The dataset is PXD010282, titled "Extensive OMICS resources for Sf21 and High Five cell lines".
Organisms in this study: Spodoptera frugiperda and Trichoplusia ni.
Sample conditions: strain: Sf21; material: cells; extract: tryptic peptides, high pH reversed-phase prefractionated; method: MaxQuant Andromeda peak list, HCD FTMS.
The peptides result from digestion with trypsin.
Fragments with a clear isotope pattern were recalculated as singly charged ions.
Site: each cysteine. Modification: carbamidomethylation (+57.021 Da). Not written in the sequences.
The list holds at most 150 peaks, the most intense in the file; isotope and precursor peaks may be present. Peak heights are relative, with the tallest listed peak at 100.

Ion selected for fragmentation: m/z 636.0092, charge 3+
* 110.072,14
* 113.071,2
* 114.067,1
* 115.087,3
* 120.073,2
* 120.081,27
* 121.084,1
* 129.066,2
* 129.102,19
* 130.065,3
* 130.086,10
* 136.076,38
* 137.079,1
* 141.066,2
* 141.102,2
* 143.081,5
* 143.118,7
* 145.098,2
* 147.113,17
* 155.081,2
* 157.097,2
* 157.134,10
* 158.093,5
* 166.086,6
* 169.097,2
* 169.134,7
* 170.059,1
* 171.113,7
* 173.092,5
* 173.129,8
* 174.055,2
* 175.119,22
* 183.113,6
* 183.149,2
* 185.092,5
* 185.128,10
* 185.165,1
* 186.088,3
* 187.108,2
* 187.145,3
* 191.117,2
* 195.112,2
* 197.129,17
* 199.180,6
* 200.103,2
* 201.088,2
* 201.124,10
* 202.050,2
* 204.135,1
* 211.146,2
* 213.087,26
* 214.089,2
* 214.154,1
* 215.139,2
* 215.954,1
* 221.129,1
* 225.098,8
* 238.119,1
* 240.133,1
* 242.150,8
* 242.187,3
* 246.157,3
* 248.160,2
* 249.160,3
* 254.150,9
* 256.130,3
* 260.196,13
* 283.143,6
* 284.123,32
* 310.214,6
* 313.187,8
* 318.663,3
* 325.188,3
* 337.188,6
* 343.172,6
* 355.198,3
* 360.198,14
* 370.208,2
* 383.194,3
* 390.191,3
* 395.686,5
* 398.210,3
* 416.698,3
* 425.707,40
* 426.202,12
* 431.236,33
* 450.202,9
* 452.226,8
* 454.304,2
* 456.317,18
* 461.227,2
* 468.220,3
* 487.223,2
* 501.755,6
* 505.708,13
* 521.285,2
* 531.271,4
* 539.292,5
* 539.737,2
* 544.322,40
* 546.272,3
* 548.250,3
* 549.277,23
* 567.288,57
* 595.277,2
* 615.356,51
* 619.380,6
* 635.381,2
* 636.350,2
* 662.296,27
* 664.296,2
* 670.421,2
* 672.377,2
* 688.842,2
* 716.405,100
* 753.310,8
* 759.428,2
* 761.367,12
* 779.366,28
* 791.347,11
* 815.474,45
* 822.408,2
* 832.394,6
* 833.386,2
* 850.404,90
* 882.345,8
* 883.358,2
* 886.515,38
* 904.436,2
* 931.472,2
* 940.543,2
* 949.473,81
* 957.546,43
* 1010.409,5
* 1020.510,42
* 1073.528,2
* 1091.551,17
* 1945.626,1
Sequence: HSGVSVPDAVAAVTALANAR
Certainty: very strong
Next best: n/a
Monoisotopic mass: 1905.0068 Da
Precursor mass error: -0.6 ppm
Measured neutral mass: 1905.006 Da
Annotation: 175.119 [y1 +R]; 246.157 [y2 +A]; 360.198 [y3 +N]; 431.236 [y4 +A]; 544.322 [y5 +L]; 615.356 [y6 +A]; 716.405 [y7 +T]; 815.474 [y8 +V]; 886.515 [y9 +A]; 957.546 [y10 +A]; 225.098 [b2 +HS]; 468.220 [b5 +GVS]; 567.288 [b6 +V]; 779.366 [b8 +PD]; 390.191 [b8(2+)]; 850.404 [b9 +A]; 425.707 [b9(2+)]; 949.473 [b10 +V]; 1020.510 [b11 +A]; 1091.551 [b12 +A]; 546.272 [b12(2+)]; 158.093 [y1-NH3]; 343.172 [y3-NH3]; 549.277 [b6-H2O]; 832.394 [b9-H2O]; 416.698 [b9-H2O(2+)]; 501.755 [b11-H2O(2+)]; 1073.528 [b12-H2O]; 539.292 [a6]; 822.408 [a9]; 115.087 [AA-CO internal]; 129.102 [GV-CO internal]; 143.081 [AA internal]; 143.118 [AV-CO internal]; 145.098 [TA-CO internal]; 155.081 [TA-H2O internal]; 157.097 [GV internal]; 157.134 [AL-CO internal]; 169.097 [VS-H2O internal]; 169.134 [VP-CO internal]; 171.113 [AV internal]; 173.092 [TA internal]; 173.129 [VT-CO internal]; 183.113 [VT-H2O internal]; 185.092 [PD-CO internal]; 185.128 [AL internal]; 186.088 [AN internal]; 187.108 [VS internal]; 197.129 [VP internal]; 201.124 [VT internal]; 213.087 [PD internal]; 242.150 [AVA internal]; 284.123 [PDA internal]; 313.187 [AVAA internal]; 370.208 [ALAN internal]; 383.194 [VPDA internal]; 110.072 [immonium H]; 214.089 [PD internal 13C]